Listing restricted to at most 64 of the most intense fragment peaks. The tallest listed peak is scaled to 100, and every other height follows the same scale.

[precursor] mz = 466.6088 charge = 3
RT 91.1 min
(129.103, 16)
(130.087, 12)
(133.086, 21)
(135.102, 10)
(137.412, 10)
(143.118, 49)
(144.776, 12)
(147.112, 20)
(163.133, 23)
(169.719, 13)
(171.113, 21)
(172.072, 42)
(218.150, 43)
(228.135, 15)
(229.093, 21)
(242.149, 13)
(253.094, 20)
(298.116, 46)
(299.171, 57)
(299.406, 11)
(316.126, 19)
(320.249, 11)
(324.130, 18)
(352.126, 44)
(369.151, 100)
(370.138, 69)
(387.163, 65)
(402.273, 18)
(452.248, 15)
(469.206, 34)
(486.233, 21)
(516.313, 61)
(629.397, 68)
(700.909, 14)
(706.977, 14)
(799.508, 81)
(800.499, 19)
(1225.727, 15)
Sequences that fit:
1) (+57.02)-GGGSAVIGLLNALAK (moderate)
Neutral mass: 1396.805 Da
What each peak is:
147.11,y1 +K
218.15,y2 +A
402.27,y4 +AL
516.31,y5 +N
629.40,y6 +L
799.51,y8 +GL
172.07,b2 +(+57.02)-GG
229.09,b3 +G
316.13,b4 +S
387.16,b5 +A
486.23,b6 +V
129.10,y1-18
130.09,y1-17
298.12,b4-18
369.15,b5-18
143.12,internal AV-28
171.11,internal AV
228.14,internal LN
299.17,internal LNA
800.50,y8 13C

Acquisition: Conditions of this sample: organism: Helicobacter pylori. The protease here was trypsin.